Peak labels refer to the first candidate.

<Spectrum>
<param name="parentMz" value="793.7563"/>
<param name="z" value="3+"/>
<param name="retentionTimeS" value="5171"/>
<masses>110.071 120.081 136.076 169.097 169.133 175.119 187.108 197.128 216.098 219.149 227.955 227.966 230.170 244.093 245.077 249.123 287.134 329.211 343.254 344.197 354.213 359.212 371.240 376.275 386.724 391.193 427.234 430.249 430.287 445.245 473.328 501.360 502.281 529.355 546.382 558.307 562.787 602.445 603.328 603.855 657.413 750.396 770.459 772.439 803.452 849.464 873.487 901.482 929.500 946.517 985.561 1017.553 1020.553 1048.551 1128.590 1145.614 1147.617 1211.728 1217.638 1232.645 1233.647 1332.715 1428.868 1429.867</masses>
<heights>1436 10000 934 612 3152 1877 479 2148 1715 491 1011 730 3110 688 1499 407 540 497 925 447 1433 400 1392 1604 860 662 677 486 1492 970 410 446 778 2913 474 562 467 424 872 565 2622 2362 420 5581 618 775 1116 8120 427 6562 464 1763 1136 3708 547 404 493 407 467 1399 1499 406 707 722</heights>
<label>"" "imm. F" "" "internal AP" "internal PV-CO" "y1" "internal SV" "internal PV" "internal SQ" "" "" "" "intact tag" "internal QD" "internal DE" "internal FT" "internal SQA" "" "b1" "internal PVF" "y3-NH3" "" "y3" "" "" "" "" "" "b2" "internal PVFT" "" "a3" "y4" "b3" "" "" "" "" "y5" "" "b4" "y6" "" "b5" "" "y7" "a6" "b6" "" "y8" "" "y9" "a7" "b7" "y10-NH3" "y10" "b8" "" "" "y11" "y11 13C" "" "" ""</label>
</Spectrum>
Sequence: (+229.16)-ISVQDEFVSQAPVFTMPVR
Match confidence: 0.99
Chemical formula: C105[13C]4H172N25[15N]O31S
Mass error: -1.5 ppm
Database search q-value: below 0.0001
Order not fixed by the main ion series: P17-V18

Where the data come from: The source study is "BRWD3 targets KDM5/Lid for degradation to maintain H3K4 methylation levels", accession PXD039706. The biological source of the sample is Drosophila melanogaster. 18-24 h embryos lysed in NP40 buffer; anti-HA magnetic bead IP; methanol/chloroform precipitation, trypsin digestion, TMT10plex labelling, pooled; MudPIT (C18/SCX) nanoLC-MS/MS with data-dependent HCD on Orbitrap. Digestion of the proteins employed trypsin. Acquisition: HCD on Orbitrap Fusion.